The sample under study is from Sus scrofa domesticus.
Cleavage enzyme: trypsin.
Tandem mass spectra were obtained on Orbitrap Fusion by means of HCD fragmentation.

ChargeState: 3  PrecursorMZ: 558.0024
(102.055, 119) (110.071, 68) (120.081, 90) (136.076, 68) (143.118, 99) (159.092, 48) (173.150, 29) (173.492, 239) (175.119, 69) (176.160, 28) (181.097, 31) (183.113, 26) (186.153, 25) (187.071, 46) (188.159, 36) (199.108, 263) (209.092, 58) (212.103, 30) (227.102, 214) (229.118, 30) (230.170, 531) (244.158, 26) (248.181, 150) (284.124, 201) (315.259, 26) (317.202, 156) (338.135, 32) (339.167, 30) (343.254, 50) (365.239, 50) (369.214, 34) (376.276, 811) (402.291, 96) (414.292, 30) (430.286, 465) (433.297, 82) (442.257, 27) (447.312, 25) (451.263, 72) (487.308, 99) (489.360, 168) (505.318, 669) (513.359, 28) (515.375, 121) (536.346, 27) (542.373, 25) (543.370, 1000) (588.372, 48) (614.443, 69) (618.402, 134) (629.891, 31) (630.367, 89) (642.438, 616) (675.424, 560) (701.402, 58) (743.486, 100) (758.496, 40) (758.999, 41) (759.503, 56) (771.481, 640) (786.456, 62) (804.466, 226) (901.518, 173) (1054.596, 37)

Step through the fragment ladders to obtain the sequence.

In neutral form, the 3+ precursor at m/z 558.0024 has a mass of 1670.985 Da.

Take water plus a proton (19.018) as the start and read the y series from the C-terminus:
y1 376.276: +357.258 = K(+229.16)
y2 505.318: +129.042 = E
y3 618.402: +113.084 = L/I
y4 675.424: +57.022 = G
y5 804.466: +129.042 = E
y6 901.518: +97.052 = P
Beyond the last y ion, up to the whole peptide (MH+): 770.47 = an unread stretch

The b series goes from the N-terminus, and its starting value is a proton (1.007):
b1 317.202: +316.195 = S with the terminal +229.16
b2 430.286: +113.084 = L/I
b3 543.370: +113.084 = L/I
b4 642.438: +99.068 = V
b5 771.481: +129.043 = E
b? 1054.596: +283.115 = a gap that fits P + W (order open)
The whole peptide (MH+ - H2O) lies 599.39 above the last b ion, matching an unread stretch

Answer: the peptide is [TMT6plex]-SLLVEPEGLEK[TMT6plex], with calculated mass 1670.986 Da. These steps cannot tell L from I.

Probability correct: 99%
Labelled peaks: b3 543.370, y1 376.276, y2 505.318, b5 771.481, b4 642.438, y4 675.424, cleaved tag 230.170, b2 430.286, EP-CO internal 199.108, y5 804.466, EP internal 227.102, PEG internal 284.124, y6 901.518, b1 317.202, y3 618.402, a3 515.375, Imm-E 102.055, a5 743.486, y2-H2O 487.308, a2 402.291, y6++ 451.263, a4 614.443, y5-H2O 786.456, EP-H2O internal 209.092, EG internal 187.071, b8 1054.596, VE internal 229.118, y6-H2O++ 442.257, y2-H2O++ 244.158